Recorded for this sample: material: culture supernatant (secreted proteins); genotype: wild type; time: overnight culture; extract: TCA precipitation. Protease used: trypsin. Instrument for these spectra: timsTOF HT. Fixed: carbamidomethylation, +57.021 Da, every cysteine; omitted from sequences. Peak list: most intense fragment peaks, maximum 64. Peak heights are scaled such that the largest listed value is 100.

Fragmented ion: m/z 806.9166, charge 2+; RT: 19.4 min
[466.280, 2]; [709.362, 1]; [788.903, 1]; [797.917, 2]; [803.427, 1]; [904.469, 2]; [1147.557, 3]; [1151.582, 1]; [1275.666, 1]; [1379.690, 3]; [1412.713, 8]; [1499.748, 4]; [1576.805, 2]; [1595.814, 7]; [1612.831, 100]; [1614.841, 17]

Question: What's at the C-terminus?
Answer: K = lysine.

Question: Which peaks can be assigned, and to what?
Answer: y7 at 803.427 | y8 at 904.469 | y10 at 1147.557 | y11 at 1275.666 | y12 at 1412.713 | y13 at 1499.748 | b4 at 466.280 | b6 at 709.362 | b12 at 1379.690 | precursor-H2O²⁺ at 797.917 | precursor at 1612.831

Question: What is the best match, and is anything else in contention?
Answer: ISHKNETLNDLNSK
Probability: 0.99
Other possibilities: -